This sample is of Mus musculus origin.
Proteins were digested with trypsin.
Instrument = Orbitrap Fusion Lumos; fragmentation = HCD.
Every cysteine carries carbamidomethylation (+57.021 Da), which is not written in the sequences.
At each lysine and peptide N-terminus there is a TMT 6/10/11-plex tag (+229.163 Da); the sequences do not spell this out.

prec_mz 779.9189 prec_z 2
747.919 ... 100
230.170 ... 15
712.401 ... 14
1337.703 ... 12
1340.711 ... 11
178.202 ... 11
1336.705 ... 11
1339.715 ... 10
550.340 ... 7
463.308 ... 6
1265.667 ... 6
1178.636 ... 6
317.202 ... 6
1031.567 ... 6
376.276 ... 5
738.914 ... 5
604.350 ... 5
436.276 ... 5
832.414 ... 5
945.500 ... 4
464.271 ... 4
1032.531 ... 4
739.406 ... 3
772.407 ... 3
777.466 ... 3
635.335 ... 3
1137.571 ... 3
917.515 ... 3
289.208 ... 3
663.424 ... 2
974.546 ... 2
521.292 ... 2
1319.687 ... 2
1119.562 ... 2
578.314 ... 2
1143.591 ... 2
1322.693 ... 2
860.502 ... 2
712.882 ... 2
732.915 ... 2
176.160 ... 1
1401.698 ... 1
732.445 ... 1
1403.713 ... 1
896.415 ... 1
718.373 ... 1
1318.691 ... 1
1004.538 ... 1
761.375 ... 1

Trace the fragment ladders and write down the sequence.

The neutral mass calculated from the precursor m/z 779.9189 and charge 2+ is 1557.823 Da.

y-ion ladder, read starting at the C-terminus, from H2O plus a proton (19.018):
y1 376.276: +357.258 = K(+229.16)
y2 463.308: +87.032 = S
y3 550.340: +87.032 = S
y4 663.424: +113.084 = L/I
y5 777.466: +114.042 = N
The whole peptide (MH+) lies 781.36 above the last y ion, matching an open gap

From the N-terminus, the b series, with one proton (1.007) as its origin:
b1 317.202: +316.195 = S with the terminal +229.16
b2 464.271: +147.069 = F
b3 521.292: +57.021 = G
b4 578.314: +57.022 = G
b5 635.335: +57.021 = G
b7 896.415: +261.080 = a gap that fits C(+57.02) + T, or M(+15.99) + N (order open)

From b 635.335, y 777.466 and the neutral mass: 147.04 = M(+15.99)

Match = SFGGGM[Oxidation]NLSSK, mass (calc.) = 1557.823 Da. The masses do not tell L from I, so that choice is not read from the ladders.

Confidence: secure, 99%
Fragment matches:
230.170	intact tag
289.208	a1
317.202	b1
376.276	y1
436.276	a2
463.308	y2
464.271	b2
521.292	b3
550.340	y3
578.314	b4
635.335	b5
663.424	y4
718.373	b6-CH4SO
747.919	p-CH4SO 2+
777.466	y5
832.414	b7-CH4SO
860.502	y6-CH4SO
896.415	b7
945.500	b8-CH4SO
974.546	y8-CH4SO
1031.567	y9-CH4SO
1032.531	b9-CH4SO
1119.562	b10-CH4SO
1178.636	y10-CH4SO